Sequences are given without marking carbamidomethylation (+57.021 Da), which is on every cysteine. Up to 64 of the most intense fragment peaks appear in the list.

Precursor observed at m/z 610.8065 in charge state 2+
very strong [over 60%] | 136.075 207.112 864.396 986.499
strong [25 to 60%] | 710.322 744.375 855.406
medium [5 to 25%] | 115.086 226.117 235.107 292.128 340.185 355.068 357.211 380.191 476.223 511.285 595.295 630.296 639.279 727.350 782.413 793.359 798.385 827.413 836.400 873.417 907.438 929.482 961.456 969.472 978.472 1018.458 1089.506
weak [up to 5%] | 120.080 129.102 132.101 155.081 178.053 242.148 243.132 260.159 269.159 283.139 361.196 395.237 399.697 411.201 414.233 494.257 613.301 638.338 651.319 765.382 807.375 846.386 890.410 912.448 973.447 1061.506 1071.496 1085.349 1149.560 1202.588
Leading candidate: AYGFRDPGPQL
Probability: 99%
Modifications: none
Formula: C56H81N15O16
Monoisotopic mass: 1219.5986 Da
Precursor error: -0.1 ppm
Backbone bonds with an ion: 10 of 10
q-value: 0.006
From protein: Chromogranin-A (Chga, P26339)
Residues: 392-402
Taxon: Mus musculus
Neutral mass: 1219.598 Da
Residues whose order the peaks leave open: none
Explained peaks:
  120.080 Imm-F
  132.101 y1
  136.075 Imm-Y
  155.081 int(PG)
  207.112 a2
  226.117 int(PQ)
  235.107 b2
  242.148 y2-H2O
  243.132 y2-NH3
  260.159 y2
  283.139 int(GPQ)
  292.128 b3
  340.185 y3-NH3
  357.211 y3
  361.196 int(GFR)
  380.191 int(PGPQ)
  414.233 y4
  476.223 int(GFRD)
  494.257 y5-NH3
  511.285 y5
  595.295 b5
  710.322 b6
  765.382 y7-NH3
  782.413 y7
  807.375 b7
  836.400 a8
  846.386 b8-H2O
  864.396 b8
  912.448 y8-NH3
  929.482 y8
  961.456 b9
  969.472 y9-NH3
  986.499 y9
  1061.506 a10
  1071.496 b10-H2O
  1089.506 b10
  1149.560 y10

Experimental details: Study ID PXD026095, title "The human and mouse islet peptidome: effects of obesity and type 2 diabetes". Organisms in this study: Homo sapiens and Mus musculus. The analysis was done without digesting the sample with a protease. The data come from Q Exactive.